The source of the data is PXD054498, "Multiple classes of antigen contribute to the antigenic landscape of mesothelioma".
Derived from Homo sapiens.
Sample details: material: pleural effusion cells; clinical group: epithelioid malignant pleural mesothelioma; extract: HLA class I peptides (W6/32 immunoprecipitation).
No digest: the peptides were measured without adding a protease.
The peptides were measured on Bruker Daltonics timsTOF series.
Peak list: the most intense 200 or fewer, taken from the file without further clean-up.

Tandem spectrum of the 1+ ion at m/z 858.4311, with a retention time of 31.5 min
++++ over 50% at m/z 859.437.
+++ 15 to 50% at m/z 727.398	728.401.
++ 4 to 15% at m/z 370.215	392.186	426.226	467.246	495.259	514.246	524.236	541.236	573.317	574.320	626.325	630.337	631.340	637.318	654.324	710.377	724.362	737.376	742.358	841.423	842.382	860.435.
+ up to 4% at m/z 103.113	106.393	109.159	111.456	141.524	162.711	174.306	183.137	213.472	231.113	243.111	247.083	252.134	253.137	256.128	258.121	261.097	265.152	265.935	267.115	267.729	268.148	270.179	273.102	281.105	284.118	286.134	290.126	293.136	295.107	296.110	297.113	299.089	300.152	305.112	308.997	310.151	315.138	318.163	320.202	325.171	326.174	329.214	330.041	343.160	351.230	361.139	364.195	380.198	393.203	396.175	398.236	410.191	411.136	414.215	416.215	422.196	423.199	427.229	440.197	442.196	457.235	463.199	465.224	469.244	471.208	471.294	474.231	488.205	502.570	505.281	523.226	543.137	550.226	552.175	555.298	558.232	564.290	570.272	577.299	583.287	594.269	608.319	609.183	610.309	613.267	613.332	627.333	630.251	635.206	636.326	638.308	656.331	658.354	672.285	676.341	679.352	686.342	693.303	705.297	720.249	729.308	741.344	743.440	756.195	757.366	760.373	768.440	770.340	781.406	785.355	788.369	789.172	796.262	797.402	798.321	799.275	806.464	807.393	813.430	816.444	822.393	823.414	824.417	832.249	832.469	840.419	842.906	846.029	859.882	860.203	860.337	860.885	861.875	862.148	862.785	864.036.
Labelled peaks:
252.134  internal PGP
256.128  internal PGT
258.121  a3
422.196  b5-H2O
440.197  b5
523.226  b6-H2O
541.236  b6
555.298  y6-H2O
573.317  y6
574.320  y6 isotope
626.325  a7
627.333  a7 isotope
630.337  y7
631.340  y7 isotope
636.326  b7-H2O
654.324  b7
727.398  y8
728.401  y8 isotope
741.344  b8
840.419  prec-H2O
841.423  prec-NH3
Top candidate: MPGPGTLSV [0.99]
Chemical formula: C37H63N9O12S
Precursor mass error: -9.2 ppm
Share of listed intensity explained: 29%
Bonds covered: 7 of 8
Protein: Carbohydrate-responsive element-binding protein (MLXIPL, Q9NP71)
Location: 620-628
Organism: Homo sapiens
Precursor neutral mass: 857.424 Da
Order taken from the database: P4-G5